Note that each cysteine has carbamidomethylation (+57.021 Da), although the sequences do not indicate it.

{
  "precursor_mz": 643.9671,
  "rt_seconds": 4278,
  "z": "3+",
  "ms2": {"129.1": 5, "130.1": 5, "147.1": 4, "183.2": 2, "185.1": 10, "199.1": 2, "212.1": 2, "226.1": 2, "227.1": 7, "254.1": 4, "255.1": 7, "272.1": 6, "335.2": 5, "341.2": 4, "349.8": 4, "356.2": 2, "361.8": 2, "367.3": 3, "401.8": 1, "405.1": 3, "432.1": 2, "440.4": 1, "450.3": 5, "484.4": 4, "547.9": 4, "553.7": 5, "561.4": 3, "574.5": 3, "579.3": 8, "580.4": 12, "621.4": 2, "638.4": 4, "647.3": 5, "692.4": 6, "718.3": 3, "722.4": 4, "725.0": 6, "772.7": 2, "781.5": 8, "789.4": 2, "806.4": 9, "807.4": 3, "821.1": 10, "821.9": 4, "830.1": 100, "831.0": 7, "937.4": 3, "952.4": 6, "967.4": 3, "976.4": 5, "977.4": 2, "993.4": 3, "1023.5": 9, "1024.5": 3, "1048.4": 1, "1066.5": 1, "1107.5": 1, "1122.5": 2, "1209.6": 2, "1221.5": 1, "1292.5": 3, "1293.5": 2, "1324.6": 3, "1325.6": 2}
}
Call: [Acetyl]-DNPLRPEEMNLEDSTK, 85%
Modifications: acetylation on the N-terminus
Chemical formula: C79H128N22O32S
Calculated mass: 1928.8786 Da
Mass error: +0.5 ppm
Bonds covered: 12 of 15
Source protein: Calcium-transporting ATPase (atp2a1, Q642Z0)
Protein's organism: Danio rerio
Measured neutral mass: 1928.879 Da
Explained peaks: 129.1 = y1-H2O, 147.1 = y1, 185.1 = b3(2+), 254.1 = b2-H2O, 255.1 = b2-NH3, 272.1 = b2, 335.2 = y3, 341.2 = a3, 450.3 = y4, 561.4 = y5-H2O, 579.3 = y5, 621.4 = b5-NH3, 692.4 = y6, 718.3 = b6-NH3, 725.0 = y12(2+), 781.5 = y13(2+), 806.4 = y7, 807.4 = y7 iso1, 821.1 = y14-H2O(2+), 830.1 = y14(2+), 937.4 = y8, 993.4 = b8, 1066.5 = y9, 1292.5 = y11, 1293.5 = y11 iso1

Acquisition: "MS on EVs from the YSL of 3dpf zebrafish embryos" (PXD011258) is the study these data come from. Organism of origin: Danio rerio. Sample details: material: extracellular vesicles. Digested with trypsin. Fragmentation: HCD; instrument: LTQ Orbitrap. MS2 resolution: low (0.5 m/z tolerance).